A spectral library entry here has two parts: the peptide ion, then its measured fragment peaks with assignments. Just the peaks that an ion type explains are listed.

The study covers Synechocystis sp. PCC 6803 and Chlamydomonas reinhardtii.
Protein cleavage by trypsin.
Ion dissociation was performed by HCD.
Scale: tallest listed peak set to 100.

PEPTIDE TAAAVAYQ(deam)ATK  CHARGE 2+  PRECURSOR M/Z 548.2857
145.097 -> 100 "a2",
155.081 -> 16 "b2-H2O",
173.092 -> 89 "b2",
242.150 -> 11 "internal-AAV",
244.129 -> 23 "b3",
248.160 -> 12 "y2",
315.165 -> 23 "b4",
319.197 -> 17 "y3",
364.147 -> 13 "internal-AYQ(deam)",
453.235 -> 13 "y9-H2O²⁺",
611.304 -> 22 "y5",
682.340 -> 46 "y6",
781.405 -> 37 "y7",
852.442 -> 24 "y8",
923.482 -> 57 "y9"
Reliability: 0.98

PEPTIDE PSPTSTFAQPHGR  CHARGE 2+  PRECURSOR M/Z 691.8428
157.097 -> 39 "a2",
167.081 -> 12 "b2-H2O",
171.113 -> 25 "internal-PT-CO",
185.092 -> 35 "b2",
199.108 -> 24 "internal-PT",
466.251 -> 100 "y4",
500.752 -> 13 "y9²⁺",
551.276 -> 18 "y10²⁺",
594.311 -> 37 "y5",
599.798 -> 84 "y11²⁺",
643.318 -> 14 "y12²⁺",
665.346 -> 76 "y6",
812.410 -> 58 "y7",
913.465 -> 53 "y8",
1000.490 -> 96 "y9",
1101.536 -> 41 "y10",
1198.593 -> 55 "y11",
1285.629 -> 21 "y12"
Reliability: 0.99

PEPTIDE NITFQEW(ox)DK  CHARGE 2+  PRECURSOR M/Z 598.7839
120.081 -> 12 "imm. F",
129.102 -> 7 "y1-H2O",
200.139 -> 100 "a2",
228.133 -> 11 "b2",
262.139 -> 7 "y2",
311.170 -> 9 "b3-H2O",
446.202 -> 10 "y3-H2O",
464.212 -> 17 "y3",
575.248 -> 8 "y4-H2O",
593.254 -> 11 "y4",
704.289 -> 10 "y5-NH3",
721.316 -> 10 "y5",
868.386 -> 14 "y6",
969.428 -> 60 "y7"
Reliability: 0.90